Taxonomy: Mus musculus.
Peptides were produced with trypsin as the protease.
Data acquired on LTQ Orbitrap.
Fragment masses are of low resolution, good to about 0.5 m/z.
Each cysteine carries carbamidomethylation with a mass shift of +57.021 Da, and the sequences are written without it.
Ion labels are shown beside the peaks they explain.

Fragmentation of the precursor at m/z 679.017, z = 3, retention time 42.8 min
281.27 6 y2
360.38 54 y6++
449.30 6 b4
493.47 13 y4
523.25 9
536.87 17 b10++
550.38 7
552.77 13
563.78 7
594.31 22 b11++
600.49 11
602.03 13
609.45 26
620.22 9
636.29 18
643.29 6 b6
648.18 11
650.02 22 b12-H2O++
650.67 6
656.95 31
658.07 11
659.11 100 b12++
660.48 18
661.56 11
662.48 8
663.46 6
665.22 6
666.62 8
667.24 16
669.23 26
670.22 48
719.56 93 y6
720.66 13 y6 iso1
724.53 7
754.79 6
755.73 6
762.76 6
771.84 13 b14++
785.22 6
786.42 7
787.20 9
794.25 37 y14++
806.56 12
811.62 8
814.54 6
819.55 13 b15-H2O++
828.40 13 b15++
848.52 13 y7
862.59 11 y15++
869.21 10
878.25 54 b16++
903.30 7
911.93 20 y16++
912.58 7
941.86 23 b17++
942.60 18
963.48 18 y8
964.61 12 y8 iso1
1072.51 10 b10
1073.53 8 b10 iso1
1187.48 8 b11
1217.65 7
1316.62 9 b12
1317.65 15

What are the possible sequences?
VLVHPPQDGEDEPELVQK[Label:13C(6)]
Conf.: firm

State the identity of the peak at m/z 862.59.
Identity of m/z 862.59: y15++ - the last 15 residues (HPPQDGEDEPELVQK), charge 2+.

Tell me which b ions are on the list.
b4, b6, b10, b11, b12, b14, b15, b16 and b17.

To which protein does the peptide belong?
ATP-dependent Clp protease proteolytic subunit, mitochondrial (Clpp, O88696), residues 240 to 257.